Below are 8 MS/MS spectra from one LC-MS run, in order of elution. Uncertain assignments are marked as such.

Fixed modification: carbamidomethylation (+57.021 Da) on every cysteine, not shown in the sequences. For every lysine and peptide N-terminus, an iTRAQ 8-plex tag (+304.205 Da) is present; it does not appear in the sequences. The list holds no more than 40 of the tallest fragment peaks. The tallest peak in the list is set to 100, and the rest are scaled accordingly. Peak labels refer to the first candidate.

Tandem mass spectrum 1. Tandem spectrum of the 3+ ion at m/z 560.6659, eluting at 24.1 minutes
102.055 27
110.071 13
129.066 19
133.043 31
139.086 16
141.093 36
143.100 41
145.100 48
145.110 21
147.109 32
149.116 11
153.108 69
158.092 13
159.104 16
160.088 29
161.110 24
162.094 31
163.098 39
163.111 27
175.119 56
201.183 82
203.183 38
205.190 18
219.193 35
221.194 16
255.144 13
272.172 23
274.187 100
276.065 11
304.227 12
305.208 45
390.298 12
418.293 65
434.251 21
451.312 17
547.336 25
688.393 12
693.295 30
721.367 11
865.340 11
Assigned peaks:
- y1, 175.119
- y2, 272.172
- b1, 434.251
- b4, 721.367
- y1-NH3, 158.092
- y2-NH3, 255.144
- Imm-E, 102.055
Putative peptide: EETGAALKPR, 90%
Elemental formula: C59[13C]14H126N20[15N]2O22; Calculated mass: 1678.9827 Da; Explained intensity: 14%; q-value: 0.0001; Source protein: Collagen alpha-1(XVIII) chain (COL18A1, P39060); Residues whose order the peaks leave open: E2-G4, A5-K8

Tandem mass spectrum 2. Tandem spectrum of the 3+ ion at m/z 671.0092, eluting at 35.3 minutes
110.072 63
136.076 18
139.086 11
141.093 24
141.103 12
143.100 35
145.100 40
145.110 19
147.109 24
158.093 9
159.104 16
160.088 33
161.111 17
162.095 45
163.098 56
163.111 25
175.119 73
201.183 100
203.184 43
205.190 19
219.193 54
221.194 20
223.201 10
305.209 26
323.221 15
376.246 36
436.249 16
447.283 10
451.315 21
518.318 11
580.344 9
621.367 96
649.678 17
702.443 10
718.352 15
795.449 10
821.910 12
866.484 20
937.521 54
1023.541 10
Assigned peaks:
- y1, 175.119
- y6, 718.352
- b1, 436.249
- y1-NH3, 158.093
- precursor-CH4SO+++, 649.678
- Imm-Y, 136.076
Putative peptide: MM(+15.99)DKYPEMVSR, 85%; alternatively anything else, 15%
Elemental formula: C72[13C]14H143N21[15N]2O25S3; Calculated mass: 2010.0198 Da; Explained intensity: 13%; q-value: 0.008; Source protein: Mast cell carboxypeptidase A (CPA3, P15088); Residues whose order the peaks leave open: M2-Y5, P6-S10

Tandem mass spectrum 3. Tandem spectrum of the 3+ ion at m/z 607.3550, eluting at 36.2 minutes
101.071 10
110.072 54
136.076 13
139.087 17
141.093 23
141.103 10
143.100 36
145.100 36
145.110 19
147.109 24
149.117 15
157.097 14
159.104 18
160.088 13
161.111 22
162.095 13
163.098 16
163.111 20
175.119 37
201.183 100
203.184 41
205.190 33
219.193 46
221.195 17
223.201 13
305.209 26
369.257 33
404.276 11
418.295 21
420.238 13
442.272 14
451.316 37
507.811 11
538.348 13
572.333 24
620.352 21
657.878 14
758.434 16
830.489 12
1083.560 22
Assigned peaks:
- y1, 175.119
- y9, 1083.560
- b1++, 369.257
- b6++, 657.878
- Imm-Q, 101.071
- Imm-Y, 136.076
Putative peptide: KGYTQQLAFR, 90%
Elemental formula: C69[13C]14H134N22[15N]2O21; Calculated mass: 1819.0566 Da; Explained intensity: 14%; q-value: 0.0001; Residues whose order the peaks leave open: G2-Q6, L7-F9

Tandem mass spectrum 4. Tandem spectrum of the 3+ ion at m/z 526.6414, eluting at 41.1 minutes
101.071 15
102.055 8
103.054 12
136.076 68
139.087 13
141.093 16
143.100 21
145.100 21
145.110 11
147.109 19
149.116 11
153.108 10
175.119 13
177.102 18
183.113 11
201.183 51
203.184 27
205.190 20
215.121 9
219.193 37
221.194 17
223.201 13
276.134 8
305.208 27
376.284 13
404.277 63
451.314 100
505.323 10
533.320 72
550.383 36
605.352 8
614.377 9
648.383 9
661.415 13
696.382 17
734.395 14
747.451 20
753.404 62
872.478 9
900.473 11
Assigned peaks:
- y1, 451.314
- y2, 550.383
- b1, 404.277
- b2, 533.320
- b3, 696.382
- b4, 753.404
- b5, 900.473
- y3-NH3, 661.415
- a1, 376.284
- a2, 505.323
- a5, 872.478
- int. FQ, 276.134
- Imm-Q, 101.071
- Imm-E, 102.055
- Imm-Y, 136.076
- tag ion, 305.208
Putative peptide: VEYGFQVK, 99%
Elemental formula: C60[13C]14H116N16[15N]2O19; Calculated mass: 1576.9075 Da; Explained intensity: 57%; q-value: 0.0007; Residues whose order the peaks leave open: none

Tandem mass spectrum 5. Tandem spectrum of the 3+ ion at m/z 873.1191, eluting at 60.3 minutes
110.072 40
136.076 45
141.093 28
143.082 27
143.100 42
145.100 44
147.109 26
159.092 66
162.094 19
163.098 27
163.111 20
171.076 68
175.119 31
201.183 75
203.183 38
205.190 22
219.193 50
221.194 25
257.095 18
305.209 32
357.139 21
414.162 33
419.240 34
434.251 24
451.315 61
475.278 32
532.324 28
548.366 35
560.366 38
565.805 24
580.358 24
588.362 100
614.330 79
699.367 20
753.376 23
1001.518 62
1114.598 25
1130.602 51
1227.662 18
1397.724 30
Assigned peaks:
- y1, 451.315
- y2, 580.358
- b4, 753.376
- Imm-W, 159.092
Putative peptide: M(+15.99)VSDINNAWGCLEQVEK, 60%; alternatively EAQELNSRNQERLEEALQR, 15%; alternatively anything else, 25%
The fragments do not clearly separate these candidates.

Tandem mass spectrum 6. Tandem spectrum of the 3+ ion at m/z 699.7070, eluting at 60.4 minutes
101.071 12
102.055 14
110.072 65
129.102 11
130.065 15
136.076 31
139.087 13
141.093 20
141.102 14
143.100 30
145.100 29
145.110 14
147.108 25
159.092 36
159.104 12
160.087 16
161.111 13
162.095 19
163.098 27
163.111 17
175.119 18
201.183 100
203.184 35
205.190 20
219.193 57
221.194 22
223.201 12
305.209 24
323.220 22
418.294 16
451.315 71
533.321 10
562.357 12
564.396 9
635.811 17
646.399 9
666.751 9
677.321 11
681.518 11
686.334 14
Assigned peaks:
- y1, 451.315
- b7++, 635.811
- b8++, 686.334
- y2-NH3, 562.357
- b8-H2O++, 677.321
- Imm-Q, 101.071
- Imm-E, 102.055
- Imm-W, 159.092
Putative peptide: MREWFSETFQK, 90%
Elemental formula: C82[13C]14H145N23[15N]2O25S; Calculated mass: 2096.0975 Da; Explained intensity: 20%; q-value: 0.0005; Source protein: Apolipoprotein C-I (APOC1, P02654); Residues whose order the peaks leave open: M1-E7, F9-Q10

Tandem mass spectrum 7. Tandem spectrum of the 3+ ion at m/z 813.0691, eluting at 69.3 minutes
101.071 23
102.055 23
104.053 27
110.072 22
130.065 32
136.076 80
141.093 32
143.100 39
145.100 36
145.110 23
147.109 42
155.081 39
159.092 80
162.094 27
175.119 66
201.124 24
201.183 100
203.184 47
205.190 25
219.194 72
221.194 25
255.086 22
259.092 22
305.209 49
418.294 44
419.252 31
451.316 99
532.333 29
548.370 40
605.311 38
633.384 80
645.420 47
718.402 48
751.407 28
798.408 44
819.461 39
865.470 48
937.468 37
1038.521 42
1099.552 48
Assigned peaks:
- y1, 175.119
- y6, 751.407
- y8, 937.468
- y9, 1038.521
- b3, 633.384
- b4, 819.461
- Imm-Q, 101.071
- Imm-E, 102.055
- Imm-M, 104.053
- Imm-Y, 136.076
- Imm-W, 159.092
- tag ion, 305.209
Putative peptide: SLQWM(+15.99)AGGTFTGEALQYTR, 90%
Elemental formula: C101[13C]7H165N28[15N]O33S; Calculated mass: 2436.2050 Da; Explained intensity: 33%; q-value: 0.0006; Source protein: Collagen alpha-1(VI) chain (COL6A1, P12109); Residues whose order the peaks leave open: S1-Q3, M5-F10, G12-E13, A14-T18

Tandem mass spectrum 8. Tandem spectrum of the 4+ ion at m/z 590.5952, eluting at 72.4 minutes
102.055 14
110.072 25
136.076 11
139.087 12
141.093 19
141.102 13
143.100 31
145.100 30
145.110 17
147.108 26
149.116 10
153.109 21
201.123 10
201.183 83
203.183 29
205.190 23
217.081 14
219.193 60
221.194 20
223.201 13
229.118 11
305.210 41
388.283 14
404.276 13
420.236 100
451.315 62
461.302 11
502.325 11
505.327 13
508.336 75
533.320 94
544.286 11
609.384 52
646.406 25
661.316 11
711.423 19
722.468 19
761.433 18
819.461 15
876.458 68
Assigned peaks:
- y1, 451.315
- y2, 508.336
- y3, 609.384
- y4, 722.468
- b1, 420.236
- b2, 533.320
- b3, 646.406
- b4, 761.433
- b5, 876.458
- b7++, 711.423
- b9++, 819.461
- a2, 505.327
- int. LD-CO, 201.123
- int. SE, 217.081
- int. LD, 229.118
- Imm-E, 102.055
- tag ion, 305.210
Putative peptide: DLLDDLKSELTGK, 90%
Elemental formula: C83[13C]21H179N24[15N]3O33; Calculated mass: 2358.3774 Da; Explained intensity: 56%; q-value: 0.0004; Source protein: Annexin A5 (ANXA5, P08758); Residues whose order the peaks leave open: L6-K7, S8-E9

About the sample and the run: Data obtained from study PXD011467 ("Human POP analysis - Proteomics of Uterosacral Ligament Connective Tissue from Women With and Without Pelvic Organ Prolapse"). This one is from Homo sapiens. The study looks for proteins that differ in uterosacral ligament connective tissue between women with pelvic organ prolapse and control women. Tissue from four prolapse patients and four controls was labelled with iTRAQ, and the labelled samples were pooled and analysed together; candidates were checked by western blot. The sample: material: uterosacral ligament connective tissue. The proteins were cleaved with trypsin. The data come from Q Exactive.